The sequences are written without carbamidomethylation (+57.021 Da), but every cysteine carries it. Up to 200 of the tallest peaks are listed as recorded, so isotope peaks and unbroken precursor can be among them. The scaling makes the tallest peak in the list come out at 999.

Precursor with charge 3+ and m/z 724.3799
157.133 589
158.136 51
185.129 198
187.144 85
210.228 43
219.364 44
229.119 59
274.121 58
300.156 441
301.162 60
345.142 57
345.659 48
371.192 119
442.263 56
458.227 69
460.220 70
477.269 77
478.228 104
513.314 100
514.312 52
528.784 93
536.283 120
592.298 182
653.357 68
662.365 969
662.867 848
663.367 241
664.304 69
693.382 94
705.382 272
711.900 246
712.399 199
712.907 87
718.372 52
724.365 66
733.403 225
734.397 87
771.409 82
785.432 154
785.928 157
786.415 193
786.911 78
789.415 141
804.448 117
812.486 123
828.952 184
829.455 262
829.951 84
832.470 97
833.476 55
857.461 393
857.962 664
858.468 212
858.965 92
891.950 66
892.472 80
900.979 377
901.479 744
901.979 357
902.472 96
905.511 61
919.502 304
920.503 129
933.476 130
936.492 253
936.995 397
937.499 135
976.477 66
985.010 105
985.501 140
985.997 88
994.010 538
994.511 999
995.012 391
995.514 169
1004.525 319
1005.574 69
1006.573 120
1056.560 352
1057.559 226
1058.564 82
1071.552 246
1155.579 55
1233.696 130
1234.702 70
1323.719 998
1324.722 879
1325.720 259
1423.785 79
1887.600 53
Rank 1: AIDASGSFVPAVHSVGYPLAGR
P(correct): 0.99
Chemical formula: C98H151N27O29; Precursor error: +0.4 ppm; Intensity explained: 80%; Bond coverage: 13 of 21; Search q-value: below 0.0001; Source protein: Phosphoenolpyruvate carboxykinase [GTP] (pckG, A0A0D8FW99); Position in protein: 158-179; Residues whose order the peaks leave open: A1-I2, P10-V12, G16-Y17, P18-R22
Fragment ions: 157.133 (a2), 158.136 (a2 13C), 185.129 (b2), 229.119 (internal ID), 300.156 (b3), 301.162 (b3 13C), 371.192 (b4), 458.227 (b5), 513.314 (y5), 514.312 (y5 13C), 528.784 (y10^2), 653.357 (y13-18^2), 662.365 (y13^2), 662.867 (y13^2 13C), 663.367 (y13^2 13C2), 711.900 (y14^2), 712.399 (y14^2 13C), 712.907 (y14^2 13C2), 718.372 (parent-18^3), 733.403 (y7), 785.432 (y15^2), 785.928 (y15^2 13C), 828.952 (y16^2), 829.455 (y16^2 13C), 829.951 (y16^2 13C2), 832.470 (y8), 833.476 (y8 13C), 857.461 (y17^2), 857.962 (y17^2 13C), 858.468 (y17^2 13C2), 858.965 (y17^2 13C3), 892.472 (y18-17^2), 900.979 (y18^2), 901.479 (y18^2 13C), 901.979 (y18^2 13C2), 919.502 (y9), 920.503 (y9 13C), 936.492 (y19^2), 936.995 (y19^2 13C), 937.499 (y19^2 13C2), 985.010 (y20-18^2), 985.501 (y20-17^2), 985.997 (y20-17^2 13C), 994.010 (y20^2), 994.511 (y20^2 13C), 995.012 (y20^2 13C2), 995.514 (y20^2 13C3), 1056.560 (y10), 1057.559 (y10 13C), 1058.564 (y10 13C2), 1323.719 (y13), 1324.722 (y13 13C), 1325.720 (y13 13C2)

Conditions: The sample derives from Ferrimicrobium acidiphilum DSM 19497. Recorded for this sample: strain: DSM 19497; material: cells. The digest was prepared with trypsin. The instrument in this experiment was Orbitrap Fusion; ions were fragmented by HCD.